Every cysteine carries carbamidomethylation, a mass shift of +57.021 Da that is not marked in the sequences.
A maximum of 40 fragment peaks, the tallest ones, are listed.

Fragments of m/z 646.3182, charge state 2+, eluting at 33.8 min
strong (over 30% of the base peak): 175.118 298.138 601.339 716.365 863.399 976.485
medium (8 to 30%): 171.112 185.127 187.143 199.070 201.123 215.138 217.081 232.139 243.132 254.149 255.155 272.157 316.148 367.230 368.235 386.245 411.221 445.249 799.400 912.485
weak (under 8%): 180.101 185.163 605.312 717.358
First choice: ESVLM[Oxidation]DGVNVGR
Chance of being right: 99%
Could also be: none close
Modified residues: oxidation on M5 | Elemental formula: C52H90N16O20S | Monoisotopic mass: 1290.6238 Da | Precursor error: -1.5 ppm | Intensity explained: 71% | Neutral mass: 1290.622 Da | Stretches of unproven order: E1-S2, G7-V8, N9-V10
Peaks accounted for:
| m/z | ion |
|---|---|
| 716.365 | y7 |
| 863.399 | y8 |
| 601.339 | y6 |
| 298.138 | b3-18 |
| 175.118 | y1 |
| 976.485 | y9 |
| 445.249 | y4 |
| 799.400 | y8-64 |
| 411.221 | b4-18 |
| 232.139 | y2 |
| 316.148 | b3 |
| 912.485 | y9-64 |
| 199.070 | b2-18 |
| 217.081 | b2 |

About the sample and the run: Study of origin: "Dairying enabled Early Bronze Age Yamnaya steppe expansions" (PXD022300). Sample conditions: organism: Homo sapiens; material: dental calculus (ancient). Proteolytic enzyme: trypsin. The instrument in this experiment was Q Exactive HF.